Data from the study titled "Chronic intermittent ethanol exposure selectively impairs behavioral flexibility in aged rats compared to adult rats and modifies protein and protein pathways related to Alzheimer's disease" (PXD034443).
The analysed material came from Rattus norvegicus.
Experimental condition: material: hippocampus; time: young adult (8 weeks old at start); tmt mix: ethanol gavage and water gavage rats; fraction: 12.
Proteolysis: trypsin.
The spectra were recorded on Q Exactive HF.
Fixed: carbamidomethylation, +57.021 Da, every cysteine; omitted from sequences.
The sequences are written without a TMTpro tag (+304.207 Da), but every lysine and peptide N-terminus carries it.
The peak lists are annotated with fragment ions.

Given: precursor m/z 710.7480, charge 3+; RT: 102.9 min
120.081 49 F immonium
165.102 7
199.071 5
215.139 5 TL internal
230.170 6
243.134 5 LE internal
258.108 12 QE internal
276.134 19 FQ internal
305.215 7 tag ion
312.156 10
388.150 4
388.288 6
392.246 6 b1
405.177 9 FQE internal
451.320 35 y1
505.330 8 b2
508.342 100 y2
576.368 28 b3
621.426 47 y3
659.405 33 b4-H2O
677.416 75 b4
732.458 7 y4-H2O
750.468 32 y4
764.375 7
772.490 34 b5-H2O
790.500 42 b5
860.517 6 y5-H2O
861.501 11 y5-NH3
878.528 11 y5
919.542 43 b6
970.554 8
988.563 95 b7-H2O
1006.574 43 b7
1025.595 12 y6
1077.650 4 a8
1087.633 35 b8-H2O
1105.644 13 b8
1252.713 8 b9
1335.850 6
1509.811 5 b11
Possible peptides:
#1 SLATLESVFQELGK - 0.99
Modifications: only the fixed ones
Formula: C84[13C]14H162N18[15N]4O29
Monoisotopic mass: 2129.2229 Da
Mass error: -0.3 ppm
Backbone bonds with an ion: 13 of 13
Measured neutral mass: 2129.222 Da
Residues the ladder does not order: none